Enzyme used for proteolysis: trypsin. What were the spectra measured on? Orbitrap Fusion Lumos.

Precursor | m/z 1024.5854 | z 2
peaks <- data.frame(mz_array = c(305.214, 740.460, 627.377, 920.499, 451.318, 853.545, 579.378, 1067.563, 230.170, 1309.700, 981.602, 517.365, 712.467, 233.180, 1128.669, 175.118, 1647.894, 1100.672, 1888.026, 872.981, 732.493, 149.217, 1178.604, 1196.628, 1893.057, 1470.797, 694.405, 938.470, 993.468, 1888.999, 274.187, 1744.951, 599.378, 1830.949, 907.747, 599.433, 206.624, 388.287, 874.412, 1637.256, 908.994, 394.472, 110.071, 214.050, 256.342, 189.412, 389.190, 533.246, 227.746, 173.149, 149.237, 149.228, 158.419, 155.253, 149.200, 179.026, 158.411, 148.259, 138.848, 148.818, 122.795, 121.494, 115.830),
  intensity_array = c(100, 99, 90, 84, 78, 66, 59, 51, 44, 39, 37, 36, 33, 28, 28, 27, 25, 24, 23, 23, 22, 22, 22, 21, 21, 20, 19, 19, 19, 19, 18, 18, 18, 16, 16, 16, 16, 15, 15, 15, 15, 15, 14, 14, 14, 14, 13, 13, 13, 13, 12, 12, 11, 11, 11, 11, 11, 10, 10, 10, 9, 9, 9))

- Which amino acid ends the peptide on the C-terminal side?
  Lysine (K)

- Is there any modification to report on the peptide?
  Yes. Modification entry: a TMTpro tag on the N-terminus and a TMTpro tag on K12.

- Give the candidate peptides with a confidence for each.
  (+304.21)-PPQIIQFPEDQK(+304.21)
Chance of being right: 99%

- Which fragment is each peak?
  305.214 intact tag, 451.318 y(1), 579.378 y(2), 599.378 a(3), 627.377 b(3), 694.405 y(3), 712.467 a(4), 740.460 b(4), 853.545 b(5), 920.499 y(5), 981.602 b(6), 1067.563 y(6), 1100.672 a(7), 1128.669 b(7), 1178.604 y(7)-NH3

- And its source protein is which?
  Myosin light chain kinase, smooth muscle (Mylk, Q6PDN3), residues 1259 to 1270.

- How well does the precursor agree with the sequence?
  A theoretical m/z of 1024.5872 puts the error at -1.8 ppm.

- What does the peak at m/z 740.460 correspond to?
  The signal at m/z 740.460 corresponds to b(4), namely the first 4 residues (PPQI), charge 1+.